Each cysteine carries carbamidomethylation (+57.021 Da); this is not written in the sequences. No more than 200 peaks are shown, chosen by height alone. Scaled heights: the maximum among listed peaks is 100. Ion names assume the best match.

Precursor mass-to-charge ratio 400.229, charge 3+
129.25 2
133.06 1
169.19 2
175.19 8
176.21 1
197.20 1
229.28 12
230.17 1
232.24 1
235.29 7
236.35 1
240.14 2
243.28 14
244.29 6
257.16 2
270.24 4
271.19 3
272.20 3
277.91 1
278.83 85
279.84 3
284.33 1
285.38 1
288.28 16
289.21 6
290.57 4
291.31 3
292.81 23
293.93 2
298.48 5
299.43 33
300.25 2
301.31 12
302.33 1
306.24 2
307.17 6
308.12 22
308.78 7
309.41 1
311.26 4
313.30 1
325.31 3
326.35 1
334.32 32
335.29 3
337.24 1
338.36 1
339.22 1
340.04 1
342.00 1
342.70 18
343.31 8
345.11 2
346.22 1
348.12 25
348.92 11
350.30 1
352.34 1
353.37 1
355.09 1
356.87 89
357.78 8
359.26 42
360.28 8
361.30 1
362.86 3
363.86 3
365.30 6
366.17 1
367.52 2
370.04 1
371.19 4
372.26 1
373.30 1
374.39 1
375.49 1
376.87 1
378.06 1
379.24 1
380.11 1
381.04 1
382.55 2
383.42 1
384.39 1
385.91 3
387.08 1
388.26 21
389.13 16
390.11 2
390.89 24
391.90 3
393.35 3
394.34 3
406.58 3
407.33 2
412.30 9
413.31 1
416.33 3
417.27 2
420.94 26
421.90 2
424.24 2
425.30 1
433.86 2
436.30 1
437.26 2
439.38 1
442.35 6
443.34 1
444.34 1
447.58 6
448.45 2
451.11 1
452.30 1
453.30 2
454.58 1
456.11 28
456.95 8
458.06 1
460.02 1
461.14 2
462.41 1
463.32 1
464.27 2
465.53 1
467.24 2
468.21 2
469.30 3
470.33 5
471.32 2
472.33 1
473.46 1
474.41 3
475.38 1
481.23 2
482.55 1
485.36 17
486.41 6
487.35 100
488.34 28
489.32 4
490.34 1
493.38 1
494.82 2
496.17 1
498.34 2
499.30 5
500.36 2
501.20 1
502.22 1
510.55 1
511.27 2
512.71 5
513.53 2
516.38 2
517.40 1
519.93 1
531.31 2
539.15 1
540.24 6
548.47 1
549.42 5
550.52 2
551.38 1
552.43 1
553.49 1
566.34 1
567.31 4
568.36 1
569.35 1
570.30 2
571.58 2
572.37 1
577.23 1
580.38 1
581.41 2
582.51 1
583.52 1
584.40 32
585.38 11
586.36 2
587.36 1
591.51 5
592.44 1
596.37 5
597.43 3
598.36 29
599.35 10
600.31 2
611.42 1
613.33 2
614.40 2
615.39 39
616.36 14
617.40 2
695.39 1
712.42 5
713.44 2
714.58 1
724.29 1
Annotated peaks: y(4) 487.35, b(6)(2+) 356.87, y(3) 359.26, y(5) 615.39, b(5) 584.40, y(5)-17 598.36, y(8)(2+) or b(8)(2+) 456.11, y(4) isotope 488.34, b(7)(2+) 420.94, b(5)(2+) 292.81, y(5)(2+) 308.12, b(3) 388.26, b(4) 485.36, y(2) 288.28, b(4)(2+) 243.28, y(5) isotope 616.36, b(5) isotope 585.38, y(5)-17 isotope 599.35, y(1) 175.19, b(4) isotope 486.41, b(6) 712.42, b(6) isotope 713.44
Plausible peptides: {"CKVPVQQALR": 0.99}
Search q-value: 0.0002
Observed mass: 1197.665 Da
Order not fixed by the main ion series: C1-V3

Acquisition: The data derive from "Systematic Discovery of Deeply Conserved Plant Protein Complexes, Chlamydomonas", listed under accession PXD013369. Organism(s): Chlamydomonas reinhardtii. Co-fractionation mass spectrometry (CF-MS) of Chlamydomonas reinhardtii native protein extracts, used to find conserved plant protein complexes. Whole-organism extract of strain UTEX 90 was separated by size exclusion and by ion exchange chromatography. An attempted nuclear extract of the cell-wall-less strain UTEX 2337 was separated by size exclusion. Each fraction was analysed by LC-MS/MS. Proteolytic enzyme: trypsin. Fragment masses are of low resolution, good to about 0.5 m/z.